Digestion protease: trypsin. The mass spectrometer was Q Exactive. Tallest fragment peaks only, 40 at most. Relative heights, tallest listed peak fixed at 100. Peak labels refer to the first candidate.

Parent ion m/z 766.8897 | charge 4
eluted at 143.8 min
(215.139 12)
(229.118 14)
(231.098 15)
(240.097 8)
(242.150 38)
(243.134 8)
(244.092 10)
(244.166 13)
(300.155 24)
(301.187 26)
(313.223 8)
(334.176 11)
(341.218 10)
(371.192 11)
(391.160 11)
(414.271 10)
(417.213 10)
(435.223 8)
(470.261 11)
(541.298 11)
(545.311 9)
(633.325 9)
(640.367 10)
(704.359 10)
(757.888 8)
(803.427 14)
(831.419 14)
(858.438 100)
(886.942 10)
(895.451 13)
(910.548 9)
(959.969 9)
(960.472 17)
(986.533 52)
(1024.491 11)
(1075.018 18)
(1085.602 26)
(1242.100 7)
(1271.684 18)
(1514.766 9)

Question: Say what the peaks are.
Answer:
- y2 +PK, 244.166
- y3 +G, 301.187
- y4 +L, 414.271
- y5 +M, 545.311
- y8 +PSE, 858.438
- y9 +K, 986.533
- y10 +V, 1085.602
- y11 +W, 1271.684
- y13 +DQ, 1514.766
- y13 2+, 757.888
- y14 2+ +F, 831.419
- y15 2+ +Q, 895.451
- y16 2+ +E, 959.969
- y17 2+ +E, 1024.491
- y18 2+ +T, 1075.018
- b3 +AVA, 242.150
- b4 +V, 341.218
- b5 +E, 470.261
- b7 +LG, 640.367
- b8 +Y, 803.427
- y15-NH3 2+, 886.942
- a4, 313.223
- int(LT), 215.139
- int(VE), 229.118
- int(TE), 231.098
- int(EL), 243.134
- int(DQ), 244.092
- int(AVE), 300.155
- int(LGY), 334.176
- int(QFD), 391.160
- int(GYLT), 435.223
- y16 2+ iso1, 960.472

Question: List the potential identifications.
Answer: AVAVELGYLTEEQFDQWVKPSEMLGPK (99%)

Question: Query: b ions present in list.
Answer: b3, b4, b5, b7 and b8.

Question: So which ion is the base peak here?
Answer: The peak at m/z 858.438 is assigned to y8, which represents the last 8 residues (PSEMLGPK), charge 1+.

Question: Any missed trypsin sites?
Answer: No site was missed.